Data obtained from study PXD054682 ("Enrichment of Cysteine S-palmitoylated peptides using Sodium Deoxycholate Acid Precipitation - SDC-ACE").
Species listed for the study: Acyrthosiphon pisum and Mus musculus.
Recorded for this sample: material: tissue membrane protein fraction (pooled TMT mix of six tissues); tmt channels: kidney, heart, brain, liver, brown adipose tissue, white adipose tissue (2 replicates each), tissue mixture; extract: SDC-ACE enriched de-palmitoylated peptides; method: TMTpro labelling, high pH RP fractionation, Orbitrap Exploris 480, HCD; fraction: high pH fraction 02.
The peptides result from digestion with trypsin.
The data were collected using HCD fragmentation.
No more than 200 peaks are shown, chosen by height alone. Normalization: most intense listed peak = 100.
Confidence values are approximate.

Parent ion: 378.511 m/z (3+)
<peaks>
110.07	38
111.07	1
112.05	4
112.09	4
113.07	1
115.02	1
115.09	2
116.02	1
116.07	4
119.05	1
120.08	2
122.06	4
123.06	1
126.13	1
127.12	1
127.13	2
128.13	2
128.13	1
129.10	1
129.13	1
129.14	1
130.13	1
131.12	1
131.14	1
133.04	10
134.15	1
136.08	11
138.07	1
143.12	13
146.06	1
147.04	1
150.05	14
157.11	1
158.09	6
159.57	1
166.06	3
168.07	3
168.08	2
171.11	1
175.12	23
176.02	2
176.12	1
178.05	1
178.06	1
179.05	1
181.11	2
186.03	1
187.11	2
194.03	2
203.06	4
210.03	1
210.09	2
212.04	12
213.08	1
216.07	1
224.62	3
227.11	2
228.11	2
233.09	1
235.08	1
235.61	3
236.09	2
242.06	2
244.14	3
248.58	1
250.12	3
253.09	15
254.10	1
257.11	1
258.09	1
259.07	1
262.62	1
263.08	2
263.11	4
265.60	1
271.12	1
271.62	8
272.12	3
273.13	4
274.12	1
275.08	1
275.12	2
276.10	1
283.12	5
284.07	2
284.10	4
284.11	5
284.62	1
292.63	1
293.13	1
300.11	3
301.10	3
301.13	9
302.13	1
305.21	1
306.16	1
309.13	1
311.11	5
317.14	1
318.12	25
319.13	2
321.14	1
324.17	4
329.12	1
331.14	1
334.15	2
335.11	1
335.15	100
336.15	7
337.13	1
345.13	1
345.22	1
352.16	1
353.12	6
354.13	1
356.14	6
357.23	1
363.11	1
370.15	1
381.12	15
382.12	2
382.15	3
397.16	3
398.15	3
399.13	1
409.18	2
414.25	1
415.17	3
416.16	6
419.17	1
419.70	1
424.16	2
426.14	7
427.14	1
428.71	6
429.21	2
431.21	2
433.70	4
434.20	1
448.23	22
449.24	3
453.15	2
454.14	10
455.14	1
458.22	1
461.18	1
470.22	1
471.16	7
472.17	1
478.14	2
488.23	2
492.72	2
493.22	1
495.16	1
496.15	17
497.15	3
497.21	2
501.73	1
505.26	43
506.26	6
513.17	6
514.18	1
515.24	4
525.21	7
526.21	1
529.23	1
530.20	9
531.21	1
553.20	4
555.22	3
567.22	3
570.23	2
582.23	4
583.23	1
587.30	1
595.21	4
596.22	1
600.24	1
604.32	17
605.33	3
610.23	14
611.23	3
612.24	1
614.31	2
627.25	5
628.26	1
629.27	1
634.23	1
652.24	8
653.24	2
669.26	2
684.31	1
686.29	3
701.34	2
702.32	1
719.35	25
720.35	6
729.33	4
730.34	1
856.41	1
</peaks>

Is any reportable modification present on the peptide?
Yes. The peptide carries the following: carbamidomethylation on C8.

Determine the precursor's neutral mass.
With 1.00728 as the proton mass, (m/z − 1.00728) × 3 = 1132.511 Da.

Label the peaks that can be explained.
175.12 = y1, 335.15 = y2, 168.08 = y2++, 448.23 = y3, 224.62 = y3++, 505.26 = y4, 604.32 = y5, 719.35 = y6, 856.41 = y7, 428.71 = y7++, 415.17 = b3, 530.20 = b4, 265.60 = b4++, 629.27 = b5, 686.29 = b6, 157.11 = y1-H2O, 158.09 = y1-NH3, 317.14 = y2-H2O, 318.12 = y2-NH3, 159.57 = y2-NH3++, 431.21 = y3-NH3, 488.23 = y4-NH3, 587.30 = y5-NH3, 701.34 = y6-H2O, 702.32 = y6-NH3, 419.70 = y7-H2O++, 501.73 = y8-NH3++, 397.16 = b3-H2O, 398.15 = b3-NH3, 513.17 = b4-NH3, 612.24 = b5-NH3, 669.26 = b6-NH3, 250.12 = a2, 143.12 = int. GI-CO, 171.11 = int. GI, 253.09 = int. HD, 272.12 = int. DVG, 273.13 = int. YH-CO, 274.12 = int. IC[Carbamidomethyl], 301.13 = int. YH, 331.14 = int. GIC[Carbamidomethyl], 352.16 = int. HDV, 409.18 = int. HDVG, 416.16 = int. YHD, 110.07 = immonium H, 112.09 = immonium R-NH3, 133.04 = immonium C(cam), 136.08 = immonium Y, 111.07 = immonium H 13C, 176.12 = y1 13C, 302.13 = int. YH 13C, 319.13 = y2-NH3 13C, 336.15 = y2 13C, 429.21 = y7++ 13C, 449.24 = y3 13C, 506.26 = y4 13C, 514.18 = b4-NH3 13C, 531.21 = b4 13C, 605.33 = y5 13C, 720.35 = y6 13C

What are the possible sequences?
NYHDVGIC[Carbamidomethyl]R, probability 99%